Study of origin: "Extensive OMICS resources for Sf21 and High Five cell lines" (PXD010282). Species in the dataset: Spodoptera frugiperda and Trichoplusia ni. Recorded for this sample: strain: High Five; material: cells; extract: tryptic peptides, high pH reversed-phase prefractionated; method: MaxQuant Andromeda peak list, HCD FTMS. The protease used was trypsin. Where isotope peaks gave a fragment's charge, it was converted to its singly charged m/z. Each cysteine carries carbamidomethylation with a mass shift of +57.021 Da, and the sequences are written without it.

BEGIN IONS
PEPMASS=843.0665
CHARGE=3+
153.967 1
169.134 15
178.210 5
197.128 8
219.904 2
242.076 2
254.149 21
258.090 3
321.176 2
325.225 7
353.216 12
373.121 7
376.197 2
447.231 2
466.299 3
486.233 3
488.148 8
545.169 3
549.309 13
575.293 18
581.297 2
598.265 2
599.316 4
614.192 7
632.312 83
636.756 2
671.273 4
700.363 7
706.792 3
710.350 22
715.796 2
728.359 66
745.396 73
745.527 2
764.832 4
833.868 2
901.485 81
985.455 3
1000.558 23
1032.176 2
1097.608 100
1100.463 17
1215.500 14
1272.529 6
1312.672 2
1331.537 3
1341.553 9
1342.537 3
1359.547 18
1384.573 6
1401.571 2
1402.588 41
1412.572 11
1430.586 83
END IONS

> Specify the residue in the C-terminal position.
Arginine, symbol R.

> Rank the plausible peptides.
EAERLEPCDDGSAPVGVIGGAANSR, confident

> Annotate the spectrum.
376.197 (y3 +NSR); 447.231 (y4 +A); 575.293 (y6 +GA); 632.312 (y7 +G); 745.396 (y8 +I); 901.485 (y10 +GV); 1000.558 (y11 +V); 1097.608 (y12 +P); 549.309 (y12(2+)); 486.233 (b4); 599.316 (b5 +L); 728.359 (b6 +E); 985.455 (b8 +PC); 1100.463 (b9 +D); 1215.500 (b10 +D); 1272.529 (b11 +G); 636.756 (b11(2+)); 1359.547 (b12 +S); 1430.586 (b13 +A); 715.796 (b13(2+)); 581.297 (b5-H2O); 710.350 (b6-H2O); 1341.553 (b12-H2O); 1342.537 (b12-NH3); 671.273 (b12-H2O(2+)); 1412.572 (b13-H2O); 706.792 (b13-H2O(2+)); 833.868 (b16-NH3(2+)); 700.363 (a6); 1402.588 (a13); 169.134 (int PV-CO); 197.128 (int PV); 254.149 (int PVG); 258.090 (int PC); 353.216 (int PVGV); 373.121 (int PCD); 488.148 (int PCDD); 545.169 (int PCDDG)